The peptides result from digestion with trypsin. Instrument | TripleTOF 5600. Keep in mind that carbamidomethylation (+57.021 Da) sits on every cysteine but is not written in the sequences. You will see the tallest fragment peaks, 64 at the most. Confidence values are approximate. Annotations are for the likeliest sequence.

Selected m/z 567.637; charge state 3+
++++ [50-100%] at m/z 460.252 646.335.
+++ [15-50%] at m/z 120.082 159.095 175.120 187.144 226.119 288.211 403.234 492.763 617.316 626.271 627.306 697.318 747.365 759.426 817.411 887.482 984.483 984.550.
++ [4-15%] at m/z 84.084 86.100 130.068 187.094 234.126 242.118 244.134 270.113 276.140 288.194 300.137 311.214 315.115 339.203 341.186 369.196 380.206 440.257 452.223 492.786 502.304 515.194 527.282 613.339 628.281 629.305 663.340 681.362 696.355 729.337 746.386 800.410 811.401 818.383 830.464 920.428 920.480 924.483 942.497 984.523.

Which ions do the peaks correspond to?
159.095: imm. W, 175.120: y_1, 226.119: b_3-H2O, 244.134: b_3, 339.203: b_4-H2O, 380.206: y_6++, 403.234: y_3, 440.257: b_5-H2O, 460.252: y_4, 492.763: y_9++, 527.282: y_10-H2O++, 629.305: y_5-NH3, 646.335: y_5, 759.426: y_6, 830.464: y_7, 887.482: y_8, 924.483: b_11-H2O, 942.497: b_11, 984.523: y_9

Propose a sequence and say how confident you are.
AATITATSPGALWGLDR (confidence 0.99)

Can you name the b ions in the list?
b3 and b11.

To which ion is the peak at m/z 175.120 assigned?
The peak at m/z 175.120 belongs to y_1, i.e. the last residue (R), charge 1+.